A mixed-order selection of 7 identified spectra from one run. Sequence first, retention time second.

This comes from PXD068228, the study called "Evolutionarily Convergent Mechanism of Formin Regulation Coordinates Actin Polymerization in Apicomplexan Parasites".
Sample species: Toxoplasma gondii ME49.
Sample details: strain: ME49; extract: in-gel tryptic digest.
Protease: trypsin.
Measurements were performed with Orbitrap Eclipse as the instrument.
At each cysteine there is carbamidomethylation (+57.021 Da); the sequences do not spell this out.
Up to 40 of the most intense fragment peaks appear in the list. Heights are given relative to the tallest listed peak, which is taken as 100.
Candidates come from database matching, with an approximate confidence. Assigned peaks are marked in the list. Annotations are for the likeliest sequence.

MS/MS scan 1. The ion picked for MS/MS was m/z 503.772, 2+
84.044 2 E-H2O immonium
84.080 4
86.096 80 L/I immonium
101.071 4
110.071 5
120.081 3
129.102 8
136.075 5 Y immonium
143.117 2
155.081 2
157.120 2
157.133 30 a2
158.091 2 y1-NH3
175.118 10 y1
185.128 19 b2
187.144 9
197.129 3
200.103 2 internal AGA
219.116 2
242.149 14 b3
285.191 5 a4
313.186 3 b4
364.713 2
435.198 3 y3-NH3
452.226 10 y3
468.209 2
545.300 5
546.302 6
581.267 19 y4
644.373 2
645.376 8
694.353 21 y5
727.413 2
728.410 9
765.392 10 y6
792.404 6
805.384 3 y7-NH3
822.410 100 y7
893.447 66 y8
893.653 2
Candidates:
1. IAGALENYR [99%]
RT: 32.5 min

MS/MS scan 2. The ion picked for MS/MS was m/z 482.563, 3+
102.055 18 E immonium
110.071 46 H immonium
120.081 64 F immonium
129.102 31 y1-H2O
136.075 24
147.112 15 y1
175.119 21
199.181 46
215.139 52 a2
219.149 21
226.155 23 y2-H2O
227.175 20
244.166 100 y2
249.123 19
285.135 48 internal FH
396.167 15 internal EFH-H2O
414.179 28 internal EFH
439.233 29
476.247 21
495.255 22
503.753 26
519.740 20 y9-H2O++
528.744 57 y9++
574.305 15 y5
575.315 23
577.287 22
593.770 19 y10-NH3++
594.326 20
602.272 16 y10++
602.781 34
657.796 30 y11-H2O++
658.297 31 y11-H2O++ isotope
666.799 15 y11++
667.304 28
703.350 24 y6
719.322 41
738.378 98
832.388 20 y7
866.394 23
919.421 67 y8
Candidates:
1. LEFHSEEGCLPK [99%]
RT: 41.6 min

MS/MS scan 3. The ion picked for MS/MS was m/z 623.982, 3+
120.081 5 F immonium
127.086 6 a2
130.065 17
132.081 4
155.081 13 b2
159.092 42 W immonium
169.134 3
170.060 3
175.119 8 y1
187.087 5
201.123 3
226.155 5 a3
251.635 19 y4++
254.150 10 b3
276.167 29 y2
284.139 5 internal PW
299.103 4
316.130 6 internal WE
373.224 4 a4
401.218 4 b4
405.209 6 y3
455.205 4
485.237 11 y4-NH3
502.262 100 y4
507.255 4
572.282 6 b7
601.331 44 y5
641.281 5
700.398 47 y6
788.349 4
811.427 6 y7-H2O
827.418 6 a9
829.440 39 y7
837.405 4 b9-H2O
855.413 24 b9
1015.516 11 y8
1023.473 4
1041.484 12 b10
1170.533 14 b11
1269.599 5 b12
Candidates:
1. GPVFGGGPWWEVVPETR [99%]
RT: 100.8 min

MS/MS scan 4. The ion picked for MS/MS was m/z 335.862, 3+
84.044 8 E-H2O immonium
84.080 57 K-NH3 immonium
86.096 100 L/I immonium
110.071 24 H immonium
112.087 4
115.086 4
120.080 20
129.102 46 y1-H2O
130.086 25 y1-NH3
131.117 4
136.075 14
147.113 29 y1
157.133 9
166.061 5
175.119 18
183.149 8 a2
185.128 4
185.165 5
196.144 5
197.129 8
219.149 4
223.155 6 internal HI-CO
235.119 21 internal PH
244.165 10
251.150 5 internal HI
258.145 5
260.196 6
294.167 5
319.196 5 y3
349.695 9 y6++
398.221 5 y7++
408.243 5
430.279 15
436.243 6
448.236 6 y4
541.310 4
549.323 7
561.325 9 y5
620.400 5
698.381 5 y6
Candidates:
1. LPPHIEATK [99%]
RT: 17.5 min

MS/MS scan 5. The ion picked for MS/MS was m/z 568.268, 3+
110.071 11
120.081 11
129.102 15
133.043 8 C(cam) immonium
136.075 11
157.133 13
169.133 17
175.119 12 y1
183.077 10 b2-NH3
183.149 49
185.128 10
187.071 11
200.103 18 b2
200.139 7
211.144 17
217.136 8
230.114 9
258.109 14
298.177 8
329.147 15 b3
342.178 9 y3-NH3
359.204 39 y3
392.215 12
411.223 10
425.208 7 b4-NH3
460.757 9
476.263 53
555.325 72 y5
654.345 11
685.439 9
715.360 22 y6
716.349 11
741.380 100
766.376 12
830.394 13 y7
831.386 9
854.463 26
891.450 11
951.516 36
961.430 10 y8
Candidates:
1. AQELATQMDCPVPSR [99%]
Apparently also in the isolation window: IAPISVYTSGK/2 at m/z 568.32, with 185.128 [b2], 392.215 [y4], 654.345 [y6], 741.380 [y7], 854.463 [y8], 951.516 [y9]
RT: 48.2 min

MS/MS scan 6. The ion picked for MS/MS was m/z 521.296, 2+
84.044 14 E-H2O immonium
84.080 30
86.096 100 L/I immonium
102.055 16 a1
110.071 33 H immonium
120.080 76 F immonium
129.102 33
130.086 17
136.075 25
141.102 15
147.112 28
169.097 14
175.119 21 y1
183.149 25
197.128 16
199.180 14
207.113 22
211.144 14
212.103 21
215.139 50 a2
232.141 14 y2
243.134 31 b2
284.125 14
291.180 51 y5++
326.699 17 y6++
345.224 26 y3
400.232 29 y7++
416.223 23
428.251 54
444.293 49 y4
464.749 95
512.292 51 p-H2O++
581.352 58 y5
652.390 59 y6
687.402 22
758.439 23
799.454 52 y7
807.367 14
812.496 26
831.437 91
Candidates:
1. ELFAHVIGR [99%]
RT: 48.9 min

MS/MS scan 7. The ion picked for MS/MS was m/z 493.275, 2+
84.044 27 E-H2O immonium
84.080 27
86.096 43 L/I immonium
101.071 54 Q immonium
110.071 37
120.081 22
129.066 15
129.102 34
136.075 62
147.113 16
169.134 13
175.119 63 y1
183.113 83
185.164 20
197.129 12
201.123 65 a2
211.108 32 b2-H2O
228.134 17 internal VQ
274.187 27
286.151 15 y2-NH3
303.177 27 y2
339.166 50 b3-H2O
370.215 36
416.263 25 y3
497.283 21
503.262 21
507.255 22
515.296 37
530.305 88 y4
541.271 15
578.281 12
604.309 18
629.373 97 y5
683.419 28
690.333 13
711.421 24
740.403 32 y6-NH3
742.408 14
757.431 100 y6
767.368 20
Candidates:
1. EVQVNLQR [99%]
RT: 26.8 min